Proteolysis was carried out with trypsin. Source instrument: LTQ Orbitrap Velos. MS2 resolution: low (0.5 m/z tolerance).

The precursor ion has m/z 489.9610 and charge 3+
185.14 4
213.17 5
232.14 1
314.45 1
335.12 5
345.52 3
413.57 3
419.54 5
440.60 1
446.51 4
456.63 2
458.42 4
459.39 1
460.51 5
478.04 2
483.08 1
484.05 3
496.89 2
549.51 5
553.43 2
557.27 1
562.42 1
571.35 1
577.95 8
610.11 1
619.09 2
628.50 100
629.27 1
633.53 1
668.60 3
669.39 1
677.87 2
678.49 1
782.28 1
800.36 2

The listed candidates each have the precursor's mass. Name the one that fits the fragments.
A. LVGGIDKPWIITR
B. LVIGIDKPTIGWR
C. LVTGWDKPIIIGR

Answer: C (LVTGWDKPIIIGR).

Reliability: confident, 99%
Fragment matches: 628.50 [y11^2]; 577.95 [y10^2]; 335.12 [y6^2]; 213.17 [b2]; 419.54 [y11^3]; 549.51 [y9^2]; 458.42 [y4]; 185.14 [a2]; 668.60 [y6]; 677.87 [y12^2]; 456.63 [y8^2]; 496.89 [b9-H2O^2]; 619.09 [b11^2]; 459.39 [y4 13C]